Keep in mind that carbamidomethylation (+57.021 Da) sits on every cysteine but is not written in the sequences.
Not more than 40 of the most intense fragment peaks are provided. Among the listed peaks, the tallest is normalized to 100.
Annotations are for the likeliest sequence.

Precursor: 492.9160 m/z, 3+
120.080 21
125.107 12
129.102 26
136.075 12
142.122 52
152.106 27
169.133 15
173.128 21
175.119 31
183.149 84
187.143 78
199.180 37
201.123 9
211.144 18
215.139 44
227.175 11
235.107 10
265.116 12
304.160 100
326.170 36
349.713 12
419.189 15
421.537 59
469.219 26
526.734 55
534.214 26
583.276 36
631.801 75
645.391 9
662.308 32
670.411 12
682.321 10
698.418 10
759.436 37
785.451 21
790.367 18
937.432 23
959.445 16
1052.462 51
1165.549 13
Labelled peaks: 175.119 = y1 +R, 304.160 = y2 +E, 419.189 = y3 +D, 534.214 = y4 +D, 662.308 = y5 +K, 790.367 = y6 +Q, 937.432 = y7 +F, 469.219 = y7^2, 1052.462 = y8 +D, 526.734 = y8^2, 1165.549 = y9 +I, 583.276 = y9^2, 631.801 = y10^2 +P, 421.537 = y10^3, 682.321 = y11^2 +T, 215.139 = b2 +LT, 187.143 = a2, 183.149 = internal PI-CO, 211.144 = internal PI, 326.170 = internal PID, 120.080 = imm F
Best hit: LTPIDFQKDDER, near certain, 99%
Mods: none | Molecular formula: C64H101N17O23 | Calculated monoisotopic mass: 1475.7256 Da | Precursor error: +0.4 ppm | Explained intensity: 70% | Cleavages seen: 11 of 11 | From protein: Ubiquitin-activating enzyme E1 C-terminal domain-containing protein (AXG93_2036s1040, A0A176VYH8) | Residues: 892-903 | Observed mass: 1475.726 Da | Order not fixed by the main ion series: none

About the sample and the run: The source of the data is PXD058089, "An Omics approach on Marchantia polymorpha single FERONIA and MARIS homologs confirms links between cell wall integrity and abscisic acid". The biological material was derived from Marchantia polymorpha. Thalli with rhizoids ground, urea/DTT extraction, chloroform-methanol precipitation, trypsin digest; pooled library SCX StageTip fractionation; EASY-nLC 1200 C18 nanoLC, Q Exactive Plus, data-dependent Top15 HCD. Enzymatic digestion was performed using trypsin. MS2 spectra: HCD, acquired on Q Exactive Plus.